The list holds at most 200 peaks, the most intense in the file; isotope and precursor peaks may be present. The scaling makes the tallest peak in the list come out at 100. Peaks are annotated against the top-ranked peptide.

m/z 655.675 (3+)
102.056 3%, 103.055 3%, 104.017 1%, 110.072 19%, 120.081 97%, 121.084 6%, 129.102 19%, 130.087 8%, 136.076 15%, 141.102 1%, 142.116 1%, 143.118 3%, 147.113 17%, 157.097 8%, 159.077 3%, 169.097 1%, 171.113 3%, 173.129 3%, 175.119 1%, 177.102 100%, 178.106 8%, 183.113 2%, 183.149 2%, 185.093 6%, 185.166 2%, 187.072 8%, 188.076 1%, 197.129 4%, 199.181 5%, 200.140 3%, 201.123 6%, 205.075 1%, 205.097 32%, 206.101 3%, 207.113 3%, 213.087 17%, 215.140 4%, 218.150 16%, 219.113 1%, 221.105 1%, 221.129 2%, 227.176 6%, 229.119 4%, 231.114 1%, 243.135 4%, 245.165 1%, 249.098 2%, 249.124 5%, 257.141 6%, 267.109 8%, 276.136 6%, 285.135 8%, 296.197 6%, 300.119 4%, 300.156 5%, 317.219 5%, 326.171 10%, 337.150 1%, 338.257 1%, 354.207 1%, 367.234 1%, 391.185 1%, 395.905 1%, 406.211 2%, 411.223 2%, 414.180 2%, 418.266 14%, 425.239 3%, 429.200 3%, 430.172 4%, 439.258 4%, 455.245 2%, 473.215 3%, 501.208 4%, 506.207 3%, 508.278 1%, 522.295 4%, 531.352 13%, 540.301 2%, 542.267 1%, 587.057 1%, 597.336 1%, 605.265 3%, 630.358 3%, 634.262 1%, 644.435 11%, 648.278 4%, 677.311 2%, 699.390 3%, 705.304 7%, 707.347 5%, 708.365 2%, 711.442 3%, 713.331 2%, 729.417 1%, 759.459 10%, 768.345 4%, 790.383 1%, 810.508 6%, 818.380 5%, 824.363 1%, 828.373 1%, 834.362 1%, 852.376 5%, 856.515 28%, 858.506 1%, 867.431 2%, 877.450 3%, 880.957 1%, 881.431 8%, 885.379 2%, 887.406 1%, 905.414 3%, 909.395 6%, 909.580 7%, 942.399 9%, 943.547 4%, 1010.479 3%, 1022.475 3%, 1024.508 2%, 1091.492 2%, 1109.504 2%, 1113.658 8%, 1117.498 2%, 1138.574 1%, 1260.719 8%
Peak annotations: 147.113 [y_1], 218.150 [y_2], 317.219 [y_3], 418.266 [y_4], 531.352 [y_5], 644.435 [y_6], 759.459 [y_7], 856.515 [y_8], 943.547 [y_9], 1113.658 [y_11], 1260.719 [y_12], 699.390 [y_13 2+], 880.957 [y_16 2+], 205.097 [b_2], 276.136 [b_3], 705.304 [b_6], 852.376 [b_7], 909.395 [b_8], 1022.475 [b_9], 1109.504 [b_10], 129.102 [y_1-H2O], 130.087 [y_1-NH3], 200.140 [y_2-H2O], 201.123 [y_2-NH3], 834.362 [b_7-H2O], 1091.492 [b_10-H2O], 177.102 [a_2], 143.118 [internal GL-CO], 157.097 [internal SP-CO], 171.113 [internal GL], 185.093 [internal SP], 197.129 [internal IT-H2O], 199.181 [internal II-CO], 213.087 [internal PD], 215.140 [internal IT], 219.113 [internal FA], 227.176 [internal II], 229.119 [internal DI], 249.098 [internal EH-H2O], 257.141 [internal HF-CO], 267.109 [internal EH], 285.135 [internal HF], 300.119 [internal SPD], 326.171 [internal PDI], 414.180 [internal EHF], 430.172 [internal YEH], 439.258 [internal PDII], 501.208 [internal AYEH], 540.301 [internal PDIIT], 102.056 [immonium E], 110.072 [immonium H], 120.081 [immonium F], 136.076 [immonium Y], 121.084 [immonium F iso1], 178.106 [a_2 iso1], 206.101 [b_2 iso1]
Rank 1: GFAYEHFGLSPDIITVAK
Match probability: 0.99
PTMs: none; Elemental formula: C93H137N21O26; Bond coverage: 15 of 17; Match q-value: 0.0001; Source protein: Acetylornithine aminotransferase (argD, P36839); Residues: 220-237; Species: Bacillus subtilis; Neutral mass: 1964.003 Da; Stretches of unproven order: G1-F2, Y4-E5

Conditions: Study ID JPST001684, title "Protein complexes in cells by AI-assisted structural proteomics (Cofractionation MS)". Source organism: Bacillus subtilis subsp. subtilis str. 168. The sample: strain: 168. The digestion used trypsin. The data come from Q Exactive.